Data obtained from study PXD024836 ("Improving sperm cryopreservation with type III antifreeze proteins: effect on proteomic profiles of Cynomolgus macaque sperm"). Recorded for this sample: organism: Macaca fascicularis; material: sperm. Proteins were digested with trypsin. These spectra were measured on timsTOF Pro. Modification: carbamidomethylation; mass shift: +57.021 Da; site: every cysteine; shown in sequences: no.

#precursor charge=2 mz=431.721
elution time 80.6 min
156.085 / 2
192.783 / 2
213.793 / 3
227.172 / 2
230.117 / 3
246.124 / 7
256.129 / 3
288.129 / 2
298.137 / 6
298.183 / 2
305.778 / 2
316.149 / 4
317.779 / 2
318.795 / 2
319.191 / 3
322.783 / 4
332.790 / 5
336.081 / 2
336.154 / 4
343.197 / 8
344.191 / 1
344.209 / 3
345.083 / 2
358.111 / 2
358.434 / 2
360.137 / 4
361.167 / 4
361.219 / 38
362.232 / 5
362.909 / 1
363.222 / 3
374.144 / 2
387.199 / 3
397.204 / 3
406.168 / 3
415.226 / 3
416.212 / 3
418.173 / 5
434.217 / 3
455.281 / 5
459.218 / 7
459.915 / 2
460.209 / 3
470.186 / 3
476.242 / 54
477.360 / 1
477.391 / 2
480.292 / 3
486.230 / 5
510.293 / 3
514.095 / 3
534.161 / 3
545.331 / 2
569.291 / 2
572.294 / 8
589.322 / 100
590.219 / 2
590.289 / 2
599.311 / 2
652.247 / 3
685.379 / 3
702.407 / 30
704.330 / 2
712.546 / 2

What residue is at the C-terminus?
Arginine (R)

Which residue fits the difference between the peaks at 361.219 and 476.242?
Delta = 115.023; match: aspartate (D) (residue mass 115.027).

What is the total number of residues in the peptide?
Number of residues: 7.

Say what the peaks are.
361.22: y3 | 476.24: y4 | 589.32: y5 | 702.41: y6 | 387.20: b3 | 344.19: y3-NH3 | 459.22: y4-NH3 | 572.29: y5-NH3 | 685.38: y6-NH3 | 343.20: y6-NH3++ | 246.12: a2 | 227.17: int LL | 298.14: int LDS-H2O | 316.15: int LDS

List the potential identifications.
CLLDSVR
Probability: 0.95

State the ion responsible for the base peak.
m/z 589.322 is due to y5, that is, the last 5 residues (LDSVR), charge 1+.

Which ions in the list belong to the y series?
y3, y4, y5 and y6.